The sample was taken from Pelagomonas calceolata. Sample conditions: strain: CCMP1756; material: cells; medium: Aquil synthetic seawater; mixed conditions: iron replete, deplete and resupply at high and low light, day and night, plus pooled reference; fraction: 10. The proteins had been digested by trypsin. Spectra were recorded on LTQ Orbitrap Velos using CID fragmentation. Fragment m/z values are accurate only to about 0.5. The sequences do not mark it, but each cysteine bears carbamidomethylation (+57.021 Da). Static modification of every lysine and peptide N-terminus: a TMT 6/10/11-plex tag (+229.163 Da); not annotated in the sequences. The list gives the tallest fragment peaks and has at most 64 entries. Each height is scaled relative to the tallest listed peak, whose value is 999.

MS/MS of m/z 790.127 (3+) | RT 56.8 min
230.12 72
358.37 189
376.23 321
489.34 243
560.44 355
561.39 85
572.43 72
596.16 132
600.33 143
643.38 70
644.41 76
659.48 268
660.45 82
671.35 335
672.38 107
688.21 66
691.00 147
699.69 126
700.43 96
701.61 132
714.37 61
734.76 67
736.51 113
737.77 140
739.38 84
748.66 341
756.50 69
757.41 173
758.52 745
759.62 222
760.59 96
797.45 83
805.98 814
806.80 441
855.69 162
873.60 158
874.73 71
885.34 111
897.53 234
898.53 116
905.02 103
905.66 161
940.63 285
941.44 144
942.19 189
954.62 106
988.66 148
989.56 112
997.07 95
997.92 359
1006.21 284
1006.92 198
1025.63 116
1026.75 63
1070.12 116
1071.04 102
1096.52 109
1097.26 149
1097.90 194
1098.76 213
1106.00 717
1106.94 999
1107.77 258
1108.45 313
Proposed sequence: QQNALLGAAQRDDVVAIK, 0.99
Modifications: only the fixed ones
Formula: C97[13C]8H180N28[15N]2O31
Matched intensity: 53%
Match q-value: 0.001
From protein: CobW C-terminal domain-containing protein (PECAL_6P10710, A0A8J2T061)
Protein positions: 360-377
Precursor neutral mass: 2367.359 Da
Stretches of unproven order: A9-R11
Annotation: 376.23 y1, 489.34 y2, 560.44 y3, 561.39 y3 isotope, 572.43 a3, 600.33 b3, 643.38 a4, 659.48 y4, 660.45 y4 isotope, 671.35 b4, 691.00 b11++, 736.51 y12++, 739.38 b12-H2O++, 748.66 b12++, 756.50 a5, 758.52 y5, 759.62 y5 isotope, 805.98 b13++, 855.69 b14++, 873.60 y6, 874.73 y6 isotope, 885.34 y15++, 897.53 b6, 898.53 b6 isotope, 905.02 b15++, 940.63 b16++, 942.19 y16++, 954.62 b7, 988.66 y7, 989.56 y7 isotope, 997.07 b17++ or y17-H2O++, 1006.21 y17++, 1025.63 b8, 1026.75 b8 isotope